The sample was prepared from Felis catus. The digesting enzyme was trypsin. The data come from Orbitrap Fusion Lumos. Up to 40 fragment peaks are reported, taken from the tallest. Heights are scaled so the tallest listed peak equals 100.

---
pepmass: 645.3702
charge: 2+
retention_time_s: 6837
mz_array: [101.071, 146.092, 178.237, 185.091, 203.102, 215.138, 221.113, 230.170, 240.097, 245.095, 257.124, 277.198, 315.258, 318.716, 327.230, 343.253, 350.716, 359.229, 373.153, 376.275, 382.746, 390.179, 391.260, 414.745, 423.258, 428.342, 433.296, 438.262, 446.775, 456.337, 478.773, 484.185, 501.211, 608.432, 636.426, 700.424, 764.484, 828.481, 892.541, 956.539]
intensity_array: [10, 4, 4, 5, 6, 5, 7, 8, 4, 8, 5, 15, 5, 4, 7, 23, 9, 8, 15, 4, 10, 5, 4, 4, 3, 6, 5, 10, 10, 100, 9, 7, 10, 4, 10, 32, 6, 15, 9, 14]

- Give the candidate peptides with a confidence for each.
  [+229.1629]-LIPM[+15.9949]QQITT - 99%

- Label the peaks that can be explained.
  456.337  b2
700.424  b4
343.253  b1
828.481  b5
373.153  int. PM[+15.9949]Q
956.539  b6
636.426  b4-CH4SO
501.211  int. PM[+15.9949]QQ
101.071  imm. Q
892.541  b6-CH4SO
245.095  int. PM[+15.9949]
230.170  whole tag
221.113  y2
764.484  b5-CH4SO
428.342  a2
203.102  y2-H2O
315.258  a1
257.124  int. QQ
215.138  int. IT